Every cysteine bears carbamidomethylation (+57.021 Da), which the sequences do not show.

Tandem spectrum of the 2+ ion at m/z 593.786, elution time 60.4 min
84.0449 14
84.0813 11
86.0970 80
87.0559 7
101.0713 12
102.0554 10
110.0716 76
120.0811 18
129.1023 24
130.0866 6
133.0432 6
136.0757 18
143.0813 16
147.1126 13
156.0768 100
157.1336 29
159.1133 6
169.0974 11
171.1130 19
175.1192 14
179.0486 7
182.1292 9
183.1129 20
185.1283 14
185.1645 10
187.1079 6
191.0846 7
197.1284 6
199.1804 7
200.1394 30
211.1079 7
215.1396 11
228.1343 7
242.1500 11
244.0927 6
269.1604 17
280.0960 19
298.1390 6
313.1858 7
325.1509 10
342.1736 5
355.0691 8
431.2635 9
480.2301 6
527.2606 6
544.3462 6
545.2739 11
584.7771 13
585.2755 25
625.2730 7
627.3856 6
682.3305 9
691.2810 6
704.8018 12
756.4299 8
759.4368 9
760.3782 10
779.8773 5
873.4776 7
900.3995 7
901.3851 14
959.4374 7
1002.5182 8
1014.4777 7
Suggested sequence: QVNYHFEIH 0.99
PTMs: none
Elemental formula: C55H75N15O15
Calculated mass: 1185.5567 Da
Share of listed intensity explained: 56%
Cleavages seen: 6 of 8
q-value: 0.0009
Organism: Nematostella vectensis
Stretches of unproven order: Q1-V2, F6-E7
Fragment assignments: 84.0449 -> E-H2O immonium, 86.0970 -> L/I immonium, 87.0559 -> N immonium, 101.0713 -> a1, 102.0554 -> E immonium, 110.0716 -> H immonium, 120.0811 -> F immonium, 136.0757 -> Y immonium, 156.0768 -> y1, 200.1394 -> a2, 211.1079 -> b2-NH3, 228.1343 -> b2, 269.1604 -> y2, 325.1509 -> b3-NH3, 342.1736 -> b3, 527.2606 -> y4-H2O, 545.2739 -> y4, 584.7771 -> p-H2O²⁺, 585.2755 -> p-NH3²⁺, 625.2730 -> b5-NH3, 682.3305 -> y5, 900.3995 -> b7-H2O, 901.3851 -> b7-NH3, 959.4374 -> y7, 1014.4777 -> b8-NH3

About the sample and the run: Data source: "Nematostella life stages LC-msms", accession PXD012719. The sample is from Nematostella vectensis. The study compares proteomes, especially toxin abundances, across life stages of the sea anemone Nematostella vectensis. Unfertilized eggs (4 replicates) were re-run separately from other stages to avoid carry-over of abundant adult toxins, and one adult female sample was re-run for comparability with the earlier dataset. enzyme=trypsin. Instrument used: Q Exactive. Fragmentation used: HCD.